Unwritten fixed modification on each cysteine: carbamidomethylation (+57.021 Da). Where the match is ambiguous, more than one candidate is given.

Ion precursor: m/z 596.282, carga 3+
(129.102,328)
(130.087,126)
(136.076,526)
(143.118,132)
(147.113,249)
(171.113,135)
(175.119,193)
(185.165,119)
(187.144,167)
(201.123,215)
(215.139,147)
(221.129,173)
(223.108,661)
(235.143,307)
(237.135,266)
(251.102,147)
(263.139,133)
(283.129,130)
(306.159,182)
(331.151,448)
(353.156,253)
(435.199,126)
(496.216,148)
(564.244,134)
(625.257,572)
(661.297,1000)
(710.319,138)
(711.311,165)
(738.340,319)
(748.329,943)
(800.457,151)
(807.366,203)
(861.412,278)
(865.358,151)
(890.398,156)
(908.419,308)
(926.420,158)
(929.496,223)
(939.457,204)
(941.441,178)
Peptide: VHSDADISTLSPEEMR 99%
Calculated mass: 1785.8203 Da; Matched intensity: 51%; Bond coverage: 10 of 15; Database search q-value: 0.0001; Residues whose order the peaks leave open: V1-H2, S3-D6, S8-T9
Fragment assignments:
(129.102,328) ?
(130.087,126) ?
(136.076,526) ?
(143.118,132) ?
(147.113,249) ?
(171.113,135) ?
(175.119,193) y1
(185.165,119) ?
(187.144,167) internal-TL-CO
(201.123,215) internal-IS
(215.139,147) internal-TL
(221.129,173) ?
(223.108,661) ?
(235.143,307) ?
(237.135,266) b2
(251.102,147) ?
(263.139,133) ?
(283.129,130) ?
(306.159,182) y2
(331.151,448) y5++
(353.156,253) ?
(435.199,126) y3
(496.216,148) ?
(564.244,134) y4
(625.257,572) b6
(661.297,1000) y5
(710.319,138) ?
(711.311,165) ?
(738.340,319) b7
(748.329,943) y6
(800.457,151) ?
(807.366,203) b8-H2O
(861.412,278) y7
(865.358,151) ?
(890.398,156) ?
(908.419,308) ?
(926.420,158) b9
(929.496,223) ?
(939.457,204) ?
(941.441,178) ?

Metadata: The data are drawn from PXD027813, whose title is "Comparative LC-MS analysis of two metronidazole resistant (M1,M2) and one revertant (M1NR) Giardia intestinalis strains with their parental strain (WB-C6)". The biological material was derived from Giardia lamblia ATCC 50803. Trophozoites grown to 80% confluence in TYI-S-33, PBS-washed pellets lysed in octyl glucopyranoside/6 M urea, reduced, alkylated, on-filter trypsin digest; label-free 150 min C18 reversed-phase gradient on Q Exactive Plus Orbitrap. Sample conditions: material: trophozoite cells; medium: TYI-S-33; strain: WB-C6; genotype: parental, metronidazole sensitive. The protein sample was treated with trypsin for digestion. Acquired on Q Exactive Plus with HCD.